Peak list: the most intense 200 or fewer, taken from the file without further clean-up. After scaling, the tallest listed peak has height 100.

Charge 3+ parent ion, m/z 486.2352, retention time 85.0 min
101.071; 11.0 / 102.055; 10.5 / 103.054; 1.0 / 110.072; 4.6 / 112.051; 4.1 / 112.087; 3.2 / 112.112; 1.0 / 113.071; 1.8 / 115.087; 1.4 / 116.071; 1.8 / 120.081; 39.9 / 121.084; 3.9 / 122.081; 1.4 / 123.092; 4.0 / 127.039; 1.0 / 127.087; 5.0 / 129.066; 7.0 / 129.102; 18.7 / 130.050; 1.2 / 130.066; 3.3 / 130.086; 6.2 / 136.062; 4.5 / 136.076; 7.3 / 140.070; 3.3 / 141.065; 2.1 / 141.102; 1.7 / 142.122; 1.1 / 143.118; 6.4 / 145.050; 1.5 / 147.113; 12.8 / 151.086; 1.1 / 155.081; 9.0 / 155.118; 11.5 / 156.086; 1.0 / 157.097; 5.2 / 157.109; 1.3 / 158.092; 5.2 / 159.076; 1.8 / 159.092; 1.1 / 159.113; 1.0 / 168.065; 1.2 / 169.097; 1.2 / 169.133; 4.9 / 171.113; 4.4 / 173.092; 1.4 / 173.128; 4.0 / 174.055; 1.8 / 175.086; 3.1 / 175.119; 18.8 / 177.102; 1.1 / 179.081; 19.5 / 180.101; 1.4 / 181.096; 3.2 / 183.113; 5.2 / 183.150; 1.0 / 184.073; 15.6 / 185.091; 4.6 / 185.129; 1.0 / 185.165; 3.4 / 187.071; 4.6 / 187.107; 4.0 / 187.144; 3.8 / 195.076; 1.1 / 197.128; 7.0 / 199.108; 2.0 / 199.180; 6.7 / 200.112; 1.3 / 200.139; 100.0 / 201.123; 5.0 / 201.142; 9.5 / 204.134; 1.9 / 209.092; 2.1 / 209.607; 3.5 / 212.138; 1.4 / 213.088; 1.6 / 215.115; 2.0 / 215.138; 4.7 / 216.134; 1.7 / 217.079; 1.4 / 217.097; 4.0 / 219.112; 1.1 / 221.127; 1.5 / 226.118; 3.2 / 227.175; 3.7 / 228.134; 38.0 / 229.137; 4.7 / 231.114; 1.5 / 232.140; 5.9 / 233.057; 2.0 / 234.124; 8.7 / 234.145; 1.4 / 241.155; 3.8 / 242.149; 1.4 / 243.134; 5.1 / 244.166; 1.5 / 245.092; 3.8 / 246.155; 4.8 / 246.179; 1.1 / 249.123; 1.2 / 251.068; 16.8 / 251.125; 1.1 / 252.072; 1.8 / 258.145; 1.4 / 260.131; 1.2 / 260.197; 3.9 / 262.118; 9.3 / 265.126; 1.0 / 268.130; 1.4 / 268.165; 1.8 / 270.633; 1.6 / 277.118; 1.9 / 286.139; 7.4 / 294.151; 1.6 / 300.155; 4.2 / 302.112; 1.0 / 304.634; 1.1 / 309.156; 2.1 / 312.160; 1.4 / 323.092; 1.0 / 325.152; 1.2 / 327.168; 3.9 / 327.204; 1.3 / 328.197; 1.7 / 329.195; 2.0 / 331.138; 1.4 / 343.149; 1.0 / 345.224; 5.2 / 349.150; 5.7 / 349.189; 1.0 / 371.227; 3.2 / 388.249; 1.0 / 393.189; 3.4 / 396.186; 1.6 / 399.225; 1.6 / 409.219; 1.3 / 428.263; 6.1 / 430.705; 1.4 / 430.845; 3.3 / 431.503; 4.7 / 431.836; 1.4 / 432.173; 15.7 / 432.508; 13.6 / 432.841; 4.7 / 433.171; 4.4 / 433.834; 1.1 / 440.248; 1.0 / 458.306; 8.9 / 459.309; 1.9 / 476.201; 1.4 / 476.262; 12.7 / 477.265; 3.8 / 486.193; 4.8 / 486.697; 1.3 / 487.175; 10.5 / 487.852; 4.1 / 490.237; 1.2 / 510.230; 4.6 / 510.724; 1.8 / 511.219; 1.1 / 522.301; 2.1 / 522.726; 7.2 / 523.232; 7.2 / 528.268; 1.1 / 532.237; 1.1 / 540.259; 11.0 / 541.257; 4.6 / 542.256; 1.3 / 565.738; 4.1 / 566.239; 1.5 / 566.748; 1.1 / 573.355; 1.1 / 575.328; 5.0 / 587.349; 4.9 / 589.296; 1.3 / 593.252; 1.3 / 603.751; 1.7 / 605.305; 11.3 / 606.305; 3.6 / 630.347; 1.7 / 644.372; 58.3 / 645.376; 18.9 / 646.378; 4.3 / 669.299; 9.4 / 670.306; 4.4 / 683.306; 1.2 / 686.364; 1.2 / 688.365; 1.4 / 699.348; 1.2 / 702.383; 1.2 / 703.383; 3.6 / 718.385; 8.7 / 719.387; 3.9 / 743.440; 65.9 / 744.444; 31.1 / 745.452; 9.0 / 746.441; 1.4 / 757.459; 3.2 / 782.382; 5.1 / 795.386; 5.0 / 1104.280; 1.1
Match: NFSPTQLEFM[Oxidation]AR [90%]
Modifications: oxidation on M10; Monoisotopic mass: 1455.6816 Da; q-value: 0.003; Protein's organism: Chlorella vulgaris; Precursor neutral mass: 1455.684 Da; Residues the ladder does not order: N1-F2, P4-Q6
What each peak is:
175.119 → y1
246.155 → y2
393.189 → y3
540.259 → y4
270.633 → y4(2+)
669.299 → y5
782.382 → y6
262.118 → b2
349.150 → b3
157.109 → y1-H2O
158.092 → y1-NH3
329.195 → y3-CH4SO
476.262 → y4-CH4SO
605.305 → y5-CH4SO
718.385 → y6-CH4SO
245.092 → b2-NH3
331.138 → b3-H2O
234.124 → a2
101.071 → imm Q
102.055 → imm E
112.087 → imm R-NH3
120.081 → imm F
121.084 → imm F+i
477.265 → y4-CH4SO+i
541.257 → y4+i
542.256 → y4+2i
606.305 → y5-CH4SO+i
670.306 → y5+i
719.387 → y6-CH4SO+i

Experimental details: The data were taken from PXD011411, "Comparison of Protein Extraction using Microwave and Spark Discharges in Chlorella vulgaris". Origin (species): Chlorella vulgaris. The study compares protein extraction from the green alga Chlorella vulgaris by classical microwave treatment and by a self-developed spark discharge (plasma), and looks at protein modifications to judge which method is gentler. Proteins were recovered from the supernatant and the pellet, processed either directly after treatment or after 2 h incubation on ice. Cleavage enzyme: trypsin. Setup: Q Exactive, HCD.